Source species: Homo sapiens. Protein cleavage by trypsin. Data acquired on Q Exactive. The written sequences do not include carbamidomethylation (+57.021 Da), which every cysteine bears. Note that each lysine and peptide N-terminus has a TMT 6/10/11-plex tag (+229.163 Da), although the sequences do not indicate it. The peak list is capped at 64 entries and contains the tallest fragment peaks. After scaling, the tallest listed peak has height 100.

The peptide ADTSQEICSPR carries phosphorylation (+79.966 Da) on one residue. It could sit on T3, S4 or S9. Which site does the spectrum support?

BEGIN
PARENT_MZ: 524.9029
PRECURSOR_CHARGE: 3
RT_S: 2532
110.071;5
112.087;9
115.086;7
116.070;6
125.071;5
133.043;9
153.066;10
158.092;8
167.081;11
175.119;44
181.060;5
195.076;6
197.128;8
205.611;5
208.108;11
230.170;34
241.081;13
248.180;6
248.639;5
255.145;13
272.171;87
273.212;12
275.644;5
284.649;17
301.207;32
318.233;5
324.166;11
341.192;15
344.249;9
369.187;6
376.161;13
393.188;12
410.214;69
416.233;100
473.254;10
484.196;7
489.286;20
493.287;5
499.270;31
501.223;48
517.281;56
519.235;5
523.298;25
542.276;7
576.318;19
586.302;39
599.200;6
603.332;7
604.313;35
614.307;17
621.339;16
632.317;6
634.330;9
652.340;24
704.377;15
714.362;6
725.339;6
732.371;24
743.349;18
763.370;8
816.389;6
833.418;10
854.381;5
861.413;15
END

Evidence: b4 at 604.313, b5 at 732.371 and b6 at 861.413. Fits S9. Does not fit S4. b3 at 517.281, b4 at 604.313 and b5 at 732.371 will fit S9 but will not fit T3. ADTSQEICS(ph)PR, modified at S9.

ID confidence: 0.99
Identified fragments:
- imm R-NH3, 112.09
- imm C(cam), 133.04
- y1-NH3, 158.09
- y1, 175.12
- cleaved tag, 230.17
- y2-NH3, 255.15
- y2, 272.17
- a1, 273.21
- b1, 301.21
- y3-H3PO4, 341.19
- b2, 416.23
- a3, 489.29
- b3-H2O, 499.27
- y4-H3PO4, 501.22
- b3, 517.28
- a4, 576.32
- b4-H2O, 586.30
- y4, 599.20
- b4, 604.31
- y5-H3PO4, 614.31
- a5, 704.38
- b5-H2O, 714.36
- b5, 732.37
- y6-H3PO4, 743.35
- a6, 833.42
- b6, 861.41